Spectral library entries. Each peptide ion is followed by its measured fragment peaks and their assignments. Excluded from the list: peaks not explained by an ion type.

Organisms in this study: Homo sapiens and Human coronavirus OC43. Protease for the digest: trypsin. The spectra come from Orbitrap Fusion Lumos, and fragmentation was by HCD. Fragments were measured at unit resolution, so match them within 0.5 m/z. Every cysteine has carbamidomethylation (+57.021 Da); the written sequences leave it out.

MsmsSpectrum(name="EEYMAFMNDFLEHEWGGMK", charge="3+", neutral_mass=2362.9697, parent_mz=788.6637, masses=[231.2, 259.1, 404.1, 422.1, 553.2, 554.1, 561.2, 578.2, 707.4, 731.7, 797.5, 844.3, 871.1, 906.6, 972.1, 973.3, 974.4, 1053.5, 1086.5, 1233.5, 1462.6], heights=[228, 407, 508, 179, 394, 195, 217, 200, 257, 287, 766, 310, 999, 980, 368, 828, 350, 205, 263, 180, 231], ann=["a2", "b2", "b3-H2O", "b3", "b4", "b4 M+1", "y5-NH3", "y5", "y6", "y12++", "y13++", "y7", "y14++", "y15++", "y16++", "y8", "y8 M+1", "y17++", "y9", "y10", "y12"])
Posterior probability: 99%

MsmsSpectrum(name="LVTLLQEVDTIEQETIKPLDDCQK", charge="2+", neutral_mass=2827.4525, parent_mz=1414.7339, masses=[185.1, 213.1, 258.1, 296.1, 314.2, 409.3, 427.2, 435.2, 540.3, 550.1, 551.2, 665.3, 668.4, 797.4, 875.2, 876.3, 896.5, 1003.3, 1004.3, 1094.6, 1112.4, 1113.3, 1208.7, 1217.6, 1474.6, 1475.7, 1716.9, 1717.8, 1932.8], heights=[171, 121, 111, 316, 364, 286, 385, 264, 262, 262, 109, 150, 152, 220, 999, 559, 158, 541, 287, 283, 143, 124, 146, 128, 118, 134, 159, 175, 170], ann=["a2", "b2", "y2-NH3", "b3-H2O", "b3", "b4-H2O", "b4", "y3", "b5", "y4", "y4 M+1", "y5", "b6", "b7", "y7", "y7 M+1", "b8", "y8", "y8 M+1", "b10-H2O", "b10", "b10 M+1", "b11-NH3", "y10", "y12", "y12 M+1", "y14", "y14 M+1", "y16"])
Posterior probability: 99%

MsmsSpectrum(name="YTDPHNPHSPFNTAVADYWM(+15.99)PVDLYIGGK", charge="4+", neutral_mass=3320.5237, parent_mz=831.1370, masses=[159.1, 261.1, 374.3, 537.4, 755.1, 765.4, 790.7, 840.2, 846.3, 875.5, 933.0, 961.4, 962.5, 1015.3], heights=[575, 119, 161, 115, 118, 186, 401, 412, 166, 150, 517, 999, 666, 491], ann=["immonium W", "y3", "y4", "y5", "b13++", "y7", "b14++", "b15++", "y8-H2O", "b16++", "b17++", "y9", "y9 M+1", "y18++"])
Posterior probability: 99%